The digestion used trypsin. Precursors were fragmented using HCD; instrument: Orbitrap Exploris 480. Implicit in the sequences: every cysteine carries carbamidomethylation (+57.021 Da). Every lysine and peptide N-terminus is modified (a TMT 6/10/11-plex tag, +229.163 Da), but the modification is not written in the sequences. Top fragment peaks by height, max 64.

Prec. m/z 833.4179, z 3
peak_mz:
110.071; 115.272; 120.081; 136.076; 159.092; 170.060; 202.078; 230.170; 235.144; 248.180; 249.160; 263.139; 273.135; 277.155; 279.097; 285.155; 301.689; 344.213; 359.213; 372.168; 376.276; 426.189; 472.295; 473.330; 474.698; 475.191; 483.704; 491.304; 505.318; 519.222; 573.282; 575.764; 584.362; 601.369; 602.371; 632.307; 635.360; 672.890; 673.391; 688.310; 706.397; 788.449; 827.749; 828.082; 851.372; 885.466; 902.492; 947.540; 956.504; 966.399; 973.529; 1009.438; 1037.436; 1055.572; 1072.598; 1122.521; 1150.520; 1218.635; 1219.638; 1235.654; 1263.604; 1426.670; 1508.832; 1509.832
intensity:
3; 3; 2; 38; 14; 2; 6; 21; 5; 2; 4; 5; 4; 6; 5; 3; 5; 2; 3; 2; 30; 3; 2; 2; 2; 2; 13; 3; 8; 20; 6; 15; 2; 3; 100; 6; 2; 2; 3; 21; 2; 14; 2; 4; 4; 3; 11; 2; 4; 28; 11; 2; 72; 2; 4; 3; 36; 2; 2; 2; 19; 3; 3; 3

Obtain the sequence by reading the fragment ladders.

The neutral mass of the precursor (m/z 833.4179, 3+) is 2497.232 Da.

y ladder, read from the C-terminal end, beginning with water plus a proton (19.018):
y1 376.276: +357.258 = K(+229.16)
y2 505.318: +129.042 = E
y3 602.371: +97.053 = P
y4 788.449: +186.078 = W
y5 902.492: +114.043 = N
y6 973.529: +71.037 = A
y7 1072.598: +99.069 = V
y8 1235.654: +163.056 = Y
From the final y ion to the whole peptide (MH+): 1262.59 = residues not identified by this step

b series, read from the N-terminus, starting from a proton (1.007):
b1 344.213: +343.206 = N with the terminal +229.16
b3 573.282: +229.069 = perhaps D + N (order unknown)
b4 688.310: +115.028 = D
b5 851.372: +163.062 = Y
b6 966.399: +115.027 = D
b7 1037.436: +71.037 = A
b8 1150.520: +113.084 = L/I
b9 1263.604: +113.084 = L/I
b10 1426.670: +163.066 = Y

The steps fix N[gap 229.069]DYDALLYVANWPEK, where a mass stands for residues that they leave open. L stands for leucine or isoleucine, which have the same mass.

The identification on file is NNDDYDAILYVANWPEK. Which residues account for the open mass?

ND accounts for the 229.069 gap (calc. 229.070).
Calculated mass 2497.253 Da; observed 2497.232 Da.

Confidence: 0.90
Identified fragments: 136.08: imm(Y), 159.09: imm(W), 230.17: cleaved tag, 235.14: internal-YV-CO, 249.16: internal-LY-CO, 263.14: internal-YV, 277.16: internal-LY, 279.10: internal-DY, 285.16: internal-VAN, 301.69: y3++, 344.21: b1+, 372.17: internal-ANW, 376.28: y1+, 505.32: y2+, 573.28: b3+, 584.36: y3-H2O+, 602.37: y3+, 688.31: b4+, 788.45: y4+, 827.75: parent-NH3+++, 828.08: parent-NH3+++ M+1, 851.37: b5+, 885.47: y5-NH3+, 902.49: y5+, 956.50: y6-NH3+, 966.40: b6+, 973.53: y6+, 1009.44: a7+, 1037.44: b7+, 1055.57: y7-NH3+, 1072.60: y7+, 1122.52: a8+, 1150.52: b8+, 1218.64: y8-NH3+, 1219.64: y8-NH3+ M+1, 1235.65: y8+, 1263.60: b9+, 1426.67: b10+